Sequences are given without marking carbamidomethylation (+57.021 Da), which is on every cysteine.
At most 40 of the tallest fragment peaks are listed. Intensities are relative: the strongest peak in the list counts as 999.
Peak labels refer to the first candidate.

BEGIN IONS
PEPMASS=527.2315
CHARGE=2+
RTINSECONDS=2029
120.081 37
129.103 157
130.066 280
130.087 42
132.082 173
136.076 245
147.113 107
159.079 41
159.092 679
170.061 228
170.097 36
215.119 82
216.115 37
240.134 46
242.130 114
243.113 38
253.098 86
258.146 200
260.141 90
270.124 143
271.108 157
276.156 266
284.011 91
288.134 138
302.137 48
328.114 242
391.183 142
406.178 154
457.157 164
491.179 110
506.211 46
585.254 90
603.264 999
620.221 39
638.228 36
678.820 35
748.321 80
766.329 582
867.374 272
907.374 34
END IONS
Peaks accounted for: 147.113: y1 +K; 276.156: y2 +E; 391.183: y3 +D; 506.211: y4 +D; 603.264: y5 +P; 302.137: y5²⁺; 766.329: y6 +Y; 867.374: y7 +T; 288.134: b2 +WT; 129.103: y1-H2O; 130.087: y1-NH3; 258.146: y2-H2O; 585.254: y5-H2O; 748.321: y6-H2O; 270.124: b2-H2O; 260.141: a2; 328.114: PDD internal; 457.157: PDDE internal; 491.179: YPDD internal; 136.076: imm. Y; 159.092: imm. W
Peptide call: WTYPDDEK, probability 0.99
PTMs: none; Monoisotopic mass: 1052.4451 Da; Matched intensity: 74%; Species: Homo sapiens

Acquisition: Origin (species): Homo sapiens. Acquired with HCD fragmentation.